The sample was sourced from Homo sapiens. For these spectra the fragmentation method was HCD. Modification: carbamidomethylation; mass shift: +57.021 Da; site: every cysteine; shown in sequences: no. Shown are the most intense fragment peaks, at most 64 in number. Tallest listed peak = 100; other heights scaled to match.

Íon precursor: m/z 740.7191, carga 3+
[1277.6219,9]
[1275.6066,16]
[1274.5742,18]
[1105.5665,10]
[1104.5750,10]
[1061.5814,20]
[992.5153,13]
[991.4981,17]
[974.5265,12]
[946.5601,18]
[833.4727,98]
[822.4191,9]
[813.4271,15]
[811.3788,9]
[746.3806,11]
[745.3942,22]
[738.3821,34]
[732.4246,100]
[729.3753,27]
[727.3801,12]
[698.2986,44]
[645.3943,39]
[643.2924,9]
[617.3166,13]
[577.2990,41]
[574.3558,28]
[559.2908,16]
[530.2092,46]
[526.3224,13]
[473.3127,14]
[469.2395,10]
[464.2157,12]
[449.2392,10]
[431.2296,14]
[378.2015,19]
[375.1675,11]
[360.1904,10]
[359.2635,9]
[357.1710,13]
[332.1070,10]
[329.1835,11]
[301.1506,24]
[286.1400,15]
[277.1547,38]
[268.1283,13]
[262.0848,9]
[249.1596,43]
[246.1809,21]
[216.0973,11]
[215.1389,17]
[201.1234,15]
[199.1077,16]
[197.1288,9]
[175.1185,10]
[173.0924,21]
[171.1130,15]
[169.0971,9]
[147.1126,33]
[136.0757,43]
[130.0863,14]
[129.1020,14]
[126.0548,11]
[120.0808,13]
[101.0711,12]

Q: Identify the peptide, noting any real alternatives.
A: YLTAQPAPTSEDLTSATNIVK
Conf.: 0.99
Other contenders: none

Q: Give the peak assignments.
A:
147.1126	y1 +K
246.1809	y2 +V
359.2635	y3 +I
473.3127	y4 +N
574.3558	y5 +T
645.3943	y6 +A
732.4246	y7 +S
833.4727	y8 +T
946.5601	y9 +L
1061.5814	y10 +D
738.3821	y14++
822.4191	y16++ +PA
277.1547	b2 +YL
378.2015	b3 +T
449.2392	b4 +A
577.2990	b5 +Q
745.3942	b7 +PA
129.1020	y1-H2O
130.0863	y1-NH3
729.3753	y14-H2O++
813.4271	y16-H2O++
360.1904	b3-H2O
431.2296	b4-H2O
559.2908	b5-H2O
727.3801	b7-H2O
249.1596	a2
169.0971	int PA
171.1130	int PT-CO
173.0924	int TA
197.1288	int LT-H2O
199.1077	int PT
215.1389	int LT
216.0973	int TN
268.1283	int PTS-H2O
286.1400	int PTS
301.1506	int TAQ
329.1835	int TNI
332.1070	int SED
530.2092	int PTSED
643.2924	int PTSEDL
101.0711	immonium Q
136.0757	immonium Y

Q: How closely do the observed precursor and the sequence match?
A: The calculated m/z equals 740.7180; accordingly, the error equals +1.5 ppm.